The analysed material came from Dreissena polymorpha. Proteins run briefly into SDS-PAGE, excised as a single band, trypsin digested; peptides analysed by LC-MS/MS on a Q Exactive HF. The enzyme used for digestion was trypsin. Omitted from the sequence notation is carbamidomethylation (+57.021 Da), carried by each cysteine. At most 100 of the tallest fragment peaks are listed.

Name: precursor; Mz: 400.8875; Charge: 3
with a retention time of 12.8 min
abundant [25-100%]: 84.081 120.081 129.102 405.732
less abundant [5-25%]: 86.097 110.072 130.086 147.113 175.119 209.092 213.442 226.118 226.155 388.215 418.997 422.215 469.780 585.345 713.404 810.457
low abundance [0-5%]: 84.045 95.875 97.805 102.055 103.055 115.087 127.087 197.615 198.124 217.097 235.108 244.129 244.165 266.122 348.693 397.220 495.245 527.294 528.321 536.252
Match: FDKPQGPQKR
Estimated confidence: 99%
Alternatives: none
Modifications: none; Precursor mass error: -0.4 ppm; Explained intensity: 61%; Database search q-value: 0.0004; Source protein: ADF-H domain-containing protein (DPMN_129831, A0A9D4K0W8); Precursor neutral mass: 1199.641 Da; Residues the ladder does not order: P7-K9
Labelled peaks:
120.081 imm(F)
405.732 y7 2+
84.081 imm(K-NH3)
175.119 y1
810.457 y7
585.345 y5
226.118 internal PQ
469.780 y8 2+
713.404 y6
226.155 internal KP
527.294 y9 2+
198.124 internal PQ-CO
84.045 imm(Q-NH3)
244.129 internal DK
348.693 y6-NH3 2+
528.321 y4
397.220 y7-NH3 2+
235.108 a2